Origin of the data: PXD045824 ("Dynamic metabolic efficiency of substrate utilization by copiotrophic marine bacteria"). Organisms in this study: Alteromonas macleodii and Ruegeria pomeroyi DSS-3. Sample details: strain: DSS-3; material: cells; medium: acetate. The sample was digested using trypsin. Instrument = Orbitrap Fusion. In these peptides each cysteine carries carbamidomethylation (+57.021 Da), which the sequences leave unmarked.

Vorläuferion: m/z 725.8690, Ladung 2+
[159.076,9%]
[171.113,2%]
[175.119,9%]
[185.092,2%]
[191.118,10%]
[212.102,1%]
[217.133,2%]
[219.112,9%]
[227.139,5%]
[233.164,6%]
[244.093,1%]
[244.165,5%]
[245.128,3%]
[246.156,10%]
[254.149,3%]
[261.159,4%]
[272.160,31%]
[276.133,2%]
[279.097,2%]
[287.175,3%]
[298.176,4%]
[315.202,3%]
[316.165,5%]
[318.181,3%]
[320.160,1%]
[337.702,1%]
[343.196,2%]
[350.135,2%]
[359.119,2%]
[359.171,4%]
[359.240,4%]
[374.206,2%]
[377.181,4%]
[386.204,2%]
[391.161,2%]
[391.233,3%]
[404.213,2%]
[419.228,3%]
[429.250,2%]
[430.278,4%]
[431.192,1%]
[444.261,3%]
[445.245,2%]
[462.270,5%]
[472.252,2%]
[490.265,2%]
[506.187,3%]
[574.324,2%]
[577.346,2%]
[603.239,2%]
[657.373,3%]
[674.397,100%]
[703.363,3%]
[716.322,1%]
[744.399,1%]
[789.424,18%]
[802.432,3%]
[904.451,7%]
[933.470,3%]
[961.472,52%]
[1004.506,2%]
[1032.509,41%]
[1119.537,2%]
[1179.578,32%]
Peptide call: TGIFAGDDPFAIAR 0.99
PTMs: none | Molecular formula: C66H99N17O20 | Theoretical neutral mass: 1449.7252 Da | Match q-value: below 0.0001 | Observed mass: 1449.723 Da
Assigned peaks: 175.119: y1 | 246.156: y2 | 359.240: y3 | 430.278: y4 | 577.346: y5 | 674.397: y6 | 789.424: y7 | 904.451: y8 | 961.472: y9 | 1032.509: y10 | 1179.578: y11 | 159.076: b2 | 272.160: b3 | 419.228: b4 | 490.265: b5 | 657.373: y6-NH3 | 254.149: b3-H2O | 472.252: b5-H2O | 244.165: a3 | 391.233: a4 | 462.270: a5 | 171.113: internal-GI | 191.118: internal-FA-CO | 217.133: internal-PF-CO | 219.112: internal-FA | 233.164: internal-IF-CO | 244.093: internal-AGD | 245.128: internal-PF | 261.159: internal-IF | 276.133: internal-FAG | 316.165: internal-PFA | 318.181: internal-GIF | 359.119: internal-AGDD | 391.161: internal-FAGD | 429.250: internal-PFAI | 431.192: internal-DPFA